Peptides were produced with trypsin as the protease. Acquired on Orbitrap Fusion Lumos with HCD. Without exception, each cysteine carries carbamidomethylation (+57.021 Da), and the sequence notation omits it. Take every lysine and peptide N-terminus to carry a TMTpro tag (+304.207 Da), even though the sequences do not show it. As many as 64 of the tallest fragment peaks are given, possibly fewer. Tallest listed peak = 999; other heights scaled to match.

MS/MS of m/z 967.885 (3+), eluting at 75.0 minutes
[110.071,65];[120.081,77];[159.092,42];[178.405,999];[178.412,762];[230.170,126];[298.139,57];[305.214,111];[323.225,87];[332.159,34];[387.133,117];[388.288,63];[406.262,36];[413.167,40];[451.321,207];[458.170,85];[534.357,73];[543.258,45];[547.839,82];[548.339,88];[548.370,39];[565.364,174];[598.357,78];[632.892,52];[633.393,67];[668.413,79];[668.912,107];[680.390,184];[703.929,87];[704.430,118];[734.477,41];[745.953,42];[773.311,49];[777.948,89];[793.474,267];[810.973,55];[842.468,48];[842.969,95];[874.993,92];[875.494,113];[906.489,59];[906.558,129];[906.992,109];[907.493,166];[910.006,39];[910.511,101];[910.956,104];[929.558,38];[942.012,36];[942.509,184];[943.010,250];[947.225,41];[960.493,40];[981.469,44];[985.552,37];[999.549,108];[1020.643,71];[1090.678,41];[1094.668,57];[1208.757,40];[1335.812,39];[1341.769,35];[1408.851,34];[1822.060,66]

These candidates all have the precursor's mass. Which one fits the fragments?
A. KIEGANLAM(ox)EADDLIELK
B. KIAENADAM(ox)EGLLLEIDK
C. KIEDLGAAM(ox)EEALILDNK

Option C: KIEDLGAAM(ox)EEALILDNK.

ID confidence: high
Ion assignments: y4 793.474, y1 451.321, y3 680.390, y2 565.364, b11++ 2nd isotope 907.493, y5 906.558, b8++ isotope 704.430, whole tag 305.214, b11++ isotope 906.992, b7++ isotope 668.912, y2-NH3 548.339, b8++ 703.929, b4++ 547.839, b7++ 668.413, b6++ isotope 633.393, b11++ 906.489, b4 1094.668, b6++ 632.892, y7 1090.678, b7 1335.812, b12++ 942.012